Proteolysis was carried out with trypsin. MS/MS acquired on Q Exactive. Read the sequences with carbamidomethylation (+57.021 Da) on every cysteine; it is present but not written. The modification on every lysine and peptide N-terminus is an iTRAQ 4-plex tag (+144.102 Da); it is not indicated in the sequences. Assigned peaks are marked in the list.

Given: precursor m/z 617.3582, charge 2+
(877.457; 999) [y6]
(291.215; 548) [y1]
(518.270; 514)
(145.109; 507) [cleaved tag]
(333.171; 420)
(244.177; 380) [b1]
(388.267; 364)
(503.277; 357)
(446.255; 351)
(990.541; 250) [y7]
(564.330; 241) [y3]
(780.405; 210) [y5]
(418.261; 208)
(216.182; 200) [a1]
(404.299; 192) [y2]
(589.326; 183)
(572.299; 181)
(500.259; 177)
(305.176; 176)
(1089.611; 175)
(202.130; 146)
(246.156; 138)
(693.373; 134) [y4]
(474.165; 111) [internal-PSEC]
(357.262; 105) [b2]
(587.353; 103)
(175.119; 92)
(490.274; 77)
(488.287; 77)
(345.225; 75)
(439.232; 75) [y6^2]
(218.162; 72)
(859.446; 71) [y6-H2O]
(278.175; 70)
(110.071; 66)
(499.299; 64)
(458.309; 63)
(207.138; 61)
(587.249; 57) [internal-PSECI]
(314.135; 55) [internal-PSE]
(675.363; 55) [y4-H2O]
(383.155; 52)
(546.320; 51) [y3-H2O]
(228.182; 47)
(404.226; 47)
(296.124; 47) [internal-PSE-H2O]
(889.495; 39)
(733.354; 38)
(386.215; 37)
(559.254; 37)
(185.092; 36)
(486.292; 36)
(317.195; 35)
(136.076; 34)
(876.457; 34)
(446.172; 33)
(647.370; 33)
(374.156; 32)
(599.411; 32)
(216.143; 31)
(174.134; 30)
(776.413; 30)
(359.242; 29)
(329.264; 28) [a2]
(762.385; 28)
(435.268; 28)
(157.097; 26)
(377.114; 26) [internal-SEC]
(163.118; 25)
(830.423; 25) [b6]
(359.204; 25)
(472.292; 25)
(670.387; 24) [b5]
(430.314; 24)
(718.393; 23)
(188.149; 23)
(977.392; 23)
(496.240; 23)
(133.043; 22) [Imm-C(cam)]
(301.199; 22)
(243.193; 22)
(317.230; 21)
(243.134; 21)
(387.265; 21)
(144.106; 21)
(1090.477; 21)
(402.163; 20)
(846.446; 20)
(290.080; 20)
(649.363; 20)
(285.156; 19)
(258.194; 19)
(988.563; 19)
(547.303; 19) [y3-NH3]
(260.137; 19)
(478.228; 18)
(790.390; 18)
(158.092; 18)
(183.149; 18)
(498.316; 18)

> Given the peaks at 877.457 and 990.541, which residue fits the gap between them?
A gap of 113.084 fits leucine or isoleucine (L/I), residue mass 113.084.

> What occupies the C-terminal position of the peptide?
K = lysine.

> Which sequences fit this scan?
VLPSECIK
Match confidence: very strong